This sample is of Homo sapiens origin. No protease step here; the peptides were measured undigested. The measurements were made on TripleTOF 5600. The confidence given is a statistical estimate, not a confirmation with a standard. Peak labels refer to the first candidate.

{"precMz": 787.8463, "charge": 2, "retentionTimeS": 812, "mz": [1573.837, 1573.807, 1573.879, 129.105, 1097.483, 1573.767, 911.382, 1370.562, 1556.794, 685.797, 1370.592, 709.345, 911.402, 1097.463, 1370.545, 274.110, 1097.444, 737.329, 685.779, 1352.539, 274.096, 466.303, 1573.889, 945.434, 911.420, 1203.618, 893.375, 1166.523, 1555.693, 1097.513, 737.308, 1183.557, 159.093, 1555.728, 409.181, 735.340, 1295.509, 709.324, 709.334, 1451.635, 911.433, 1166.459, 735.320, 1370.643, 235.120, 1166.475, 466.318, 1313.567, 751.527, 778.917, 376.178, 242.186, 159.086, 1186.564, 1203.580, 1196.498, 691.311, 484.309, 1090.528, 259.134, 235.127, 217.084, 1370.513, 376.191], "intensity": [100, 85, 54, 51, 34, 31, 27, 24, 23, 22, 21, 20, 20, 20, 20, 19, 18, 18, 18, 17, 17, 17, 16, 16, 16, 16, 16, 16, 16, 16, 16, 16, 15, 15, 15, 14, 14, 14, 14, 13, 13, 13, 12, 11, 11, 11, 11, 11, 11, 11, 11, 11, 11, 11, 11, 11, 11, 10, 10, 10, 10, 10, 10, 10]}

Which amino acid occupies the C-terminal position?
S (serine).

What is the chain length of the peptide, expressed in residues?
15 residues in total.

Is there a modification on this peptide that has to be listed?
No.

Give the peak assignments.
159.093 -> imm. W; 409.181 -> b4+; 685.779 -> b13++; 691.311 -> b7-H2O+; 709.324 -> b7+; 735.320 -> b14++; 893.375 -> b9-H2O+; 911.382 -> b9+; 1097.463 -> b10+; 1166.475 -> y11+; 1295.509 -> b12-H2O+; 1313.567 -> b12+; 1352.539 -> b13-H2O+; 1370.562 -> b13+; 1451.635 -> b14-H2O+

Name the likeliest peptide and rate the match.
SSPHSNVSDWSEGVS 99%

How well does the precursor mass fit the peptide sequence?
The theoretical m/z is 787.8395, which gives an error of +8.6 ppm.

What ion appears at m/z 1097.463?
m/z 1097.463 is due to b10+, that is, the first 10 residues (SSPHSNVSDW), charge 1+.

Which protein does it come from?
Neurogenic locus notch homolog protein 1 (NOTCH1, P46531), residues 2523 to 2537.